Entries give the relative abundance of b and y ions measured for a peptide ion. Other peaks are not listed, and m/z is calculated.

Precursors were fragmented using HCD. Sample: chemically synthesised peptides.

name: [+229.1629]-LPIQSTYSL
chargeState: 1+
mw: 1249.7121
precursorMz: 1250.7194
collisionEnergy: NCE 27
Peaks
343.254=89 b1; 440.307=8 b2; 553.391=47 b3; 681.450=57 b4; 698.336=8 y6
768.482=35 b5; 869.529=49 b6; 908.472=100 y8; 1032.593=62 b7; 1119.625=42 b8
END

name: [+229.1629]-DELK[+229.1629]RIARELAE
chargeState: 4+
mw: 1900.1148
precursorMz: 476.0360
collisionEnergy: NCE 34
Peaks
148.060=58 y1; 219.098=17 y2; 345.197=55 b1; 367.566=25 b5 3+; 428.940=5 b7 3+
472.794=25 b4 2+; 474.240=37 b2; 476.635=68 y10 3+; 480.973=8 b8 3+; 519.649=100 y11 3+
523.987=9 b9 3+; 561.682=9 b10 3+; 688.362=12 y6; 801.446=15 y7
END

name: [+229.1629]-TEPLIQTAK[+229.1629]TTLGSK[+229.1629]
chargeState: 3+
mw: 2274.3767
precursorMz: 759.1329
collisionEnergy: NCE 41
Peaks
331.218=55 b1; 376.276=94 y1; 460.260=100 b2; 463.308=20 y2; 520.329=48 y3
557.313=14 b3; 596.887=7 y7 2+; 632.405=14 y8 2+; 633.413=23 y4; 670.397=48 b4
682.929=7 y9 2+; 720.945=16 b9 2+; 734.461=37 y5; 746.959=10 y10 2+; 771.469=10 b10 2+
783.481=25 b5; 803.501=9 y11 2+; 821.993=6 b11 2+; 835.509=29 y6; 878.535=5 b12 2+
908.569=22 y13 2+; 911.540=13 b6; 950.561=5 b14 2+; 1012.588=7 b7; 1083.625=5 b8
1192.767=6 y7; 1263.804=5 y8
END

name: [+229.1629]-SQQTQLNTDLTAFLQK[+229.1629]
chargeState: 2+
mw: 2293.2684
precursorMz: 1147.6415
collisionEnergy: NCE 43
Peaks
317.202=71 b1; 376.276=97 y1; 445.261=78 b2; 504.334=63 y2; 573.319=76 b3
617.418=43 y3; 674.367=63 b4; 764.487=33 y4; 802.426=100 b5; 835.524=15 y5
915.510=31 b6; 936.572=19 y6; 1029.553=22 b7; 1130.600=8 b8; 1245.627=30 b9
END

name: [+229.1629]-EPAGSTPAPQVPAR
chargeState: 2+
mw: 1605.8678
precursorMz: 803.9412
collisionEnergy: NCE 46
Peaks
175.119=62 y1; 246.156=3 y2; 343.209=49 y3; 359.213=100 b1; 442.277=15 y4
456.266=16 b2; 527.303=13 b3; 570.336=3 y5; 576.312=1 y12 2+; 584.324=18 b4
667.389=26 y6; 671.356=22 b5; 738.426=6 y7; 772.404=25 b6; 835.478=36 y8
869.457=2 b7; 936.526=4 y9; 940.494=13 b8; 1023.558=3 y10; 1080.580=7 y11
1151.617=5 y12; 1165.605=1 b10; 1248.670=22 y13
END

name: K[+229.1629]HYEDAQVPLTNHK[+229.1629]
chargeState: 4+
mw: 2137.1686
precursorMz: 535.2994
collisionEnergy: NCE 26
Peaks
248.166=100 b2 2+; 329.697=100 b3 2+; 394.219=50 b4 2+; 469.785=100 y6 2+; 495.324=50 b2
551.280=50 b7 2+; 600.814=100 b8 2+; 676.380=50 y10 2+; 740.901=50 y11 2+
END

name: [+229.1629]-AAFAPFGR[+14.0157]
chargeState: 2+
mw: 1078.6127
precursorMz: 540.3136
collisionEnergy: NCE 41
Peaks
189.135=54 y1; 246.156=6 y2; 301.207=45 b1; 372.244=53 b2; 390.214=3 y7 2+
393.224=3 y3; 490.277=21 y4; 519.313=78 b3; 561.314=10 y5; 590.350=100 b4
687.403=3 b5; 708.383=10 y6; 779.420=15 y7; 834.471=6 b6; 891.493=2 b7
END

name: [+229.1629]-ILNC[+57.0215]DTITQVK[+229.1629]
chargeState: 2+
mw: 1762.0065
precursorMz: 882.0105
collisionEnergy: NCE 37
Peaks
343.254=100 b1; 376.276=86 y1; 456.338=46 b2; 475.344=39 y2; 570.381=25 b3
603.403=26 y3; 704.450=49 y4; 730.412=8 b4; 817.534=12 y5; 845.439=57 b5
918.582=21 y6; 946.487=33 b6; 1033.609=9 y7; 1059.571=19 b7; 1160.618=11 b8
1193.640=7 y8; 1288.677=11 b9; 1307.683=10 y9; 1387.745=6 b10; 1420.767=11 y10
END

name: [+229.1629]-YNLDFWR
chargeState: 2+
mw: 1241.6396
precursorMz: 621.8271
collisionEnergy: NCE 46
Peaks
175.119=92 y1; 361.198=14 y2; 393.234=32 b1; 507.276=61 b2; 508.267=71 y3
620.361=17 b3; 623.294=5 y4; 735.387=100 b4; 736.378=28 y5; 850.421=5 y6
882.456=3 b5
END

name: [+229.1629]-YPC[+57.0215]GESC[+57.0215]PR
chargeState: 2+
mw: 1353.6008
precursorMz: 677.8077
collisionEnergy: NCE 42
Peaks
175.119=38 y1; 272.172=38 y2; 393.234=89 b1; 432.202=6 y3; 519.234=36 y4
650.317=15 b3; 705.298=22 y6; 707.338=14 b4; 836.381=25 b5; 865.329=19 y7
923.413=13 b6; 962.382=100 y8
END

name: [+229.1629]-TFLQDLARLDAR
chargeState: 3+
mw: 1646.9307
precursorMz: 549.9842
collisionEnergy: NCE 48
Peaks
175.119=37 y1; 246.156=100 y2; 331.218=29 b1; 351.206=1 y6 2+; 361.183=4 y3
407.748=4 y7 2+; 474.267=6 y4; 478.286=45 b2; 591.370=17 b3; 659.367=2 y11 2+
719.429=4 b4; 834.456=17 b5; 947.540=1 b6; 1174.678=1 b8
END